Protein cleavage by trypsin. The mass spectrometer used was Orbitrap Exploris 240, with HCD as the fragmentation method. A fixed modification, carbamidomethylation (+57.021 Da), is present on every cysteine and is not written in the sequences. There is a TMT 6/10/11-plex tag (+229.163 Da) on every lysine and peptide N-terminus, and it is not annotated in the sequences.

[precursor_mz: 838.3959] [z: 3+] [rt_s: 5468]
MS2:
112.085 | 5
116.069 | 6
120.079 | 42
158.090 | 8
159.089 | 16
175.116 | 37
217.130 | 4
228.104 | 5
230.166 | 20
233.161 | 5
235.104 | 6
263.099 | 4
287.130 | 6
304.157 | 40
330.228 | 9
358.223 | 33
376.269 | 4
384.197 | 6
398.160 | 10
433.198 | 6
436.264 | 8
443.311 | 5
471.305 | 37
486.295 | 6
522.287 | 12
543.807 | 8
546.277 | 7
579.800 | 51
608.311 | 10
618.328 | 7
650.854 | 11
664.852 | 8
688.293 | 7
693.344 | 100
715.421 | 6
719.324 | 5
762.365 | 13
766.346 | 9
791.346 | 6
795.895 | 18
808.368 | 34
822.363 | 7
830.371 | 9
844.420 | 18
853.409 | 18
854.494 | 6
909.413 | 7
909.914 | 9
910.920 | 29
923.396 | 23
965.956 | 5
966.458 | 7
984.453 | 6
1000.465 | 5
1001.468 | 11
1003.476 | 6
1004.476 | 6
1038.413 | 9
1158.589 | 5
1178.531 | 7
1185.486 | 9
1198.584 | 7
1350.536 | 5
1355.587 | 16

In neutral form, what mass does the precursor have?
A neutral mass of 2512.166 Da follows from (m/z − 1.00728) × 3.

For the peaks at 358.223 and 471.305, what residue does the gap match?
gap=113.082; residue=leucine or isoleucine (L/I); residue mass=113.084

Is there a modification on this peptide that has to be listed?
Yes, it carries deamidation on N14.

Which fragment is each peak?
112.085 (imm(R-17)), 120.079 (imm(F)), 158.090 (y1-17), 175.116 (y1), 230.166 (intact tag), 235.104 (int. FD-28), 263.099 (int. FD), 287.130 (y2-17), 304.157 (y2), 330.228 (a1), 358.223 (b1), 433.198 (y3), 436.264 (b5^2), 443.311 (a2), 471.305 (b2), 522.287 (b7^2), 546.277 (y4), 579.800 (b8^2), 608.311 (b9^2), 664.852 (b10^2), 688.293 (int. PFRGDD), 693.344 (y5), 715.421 (b4), 719.324 (y18^3), 791.346 (y6-17), 795.895 (b12^2), 808.368 (y6), 853.409 (b13^2), 854.494 (b5-17), 910.920 (b14^2), 923.396 (y7), 984.453 (b15^2), 1038.413 (y8), 1158.589 (b8), 1185.486 (y9), 1198.584 (b9-17), 1355.587 (y11)

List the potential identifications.
- QLPFRGDDGIFDDN[+0.9840]FIEER, 0.99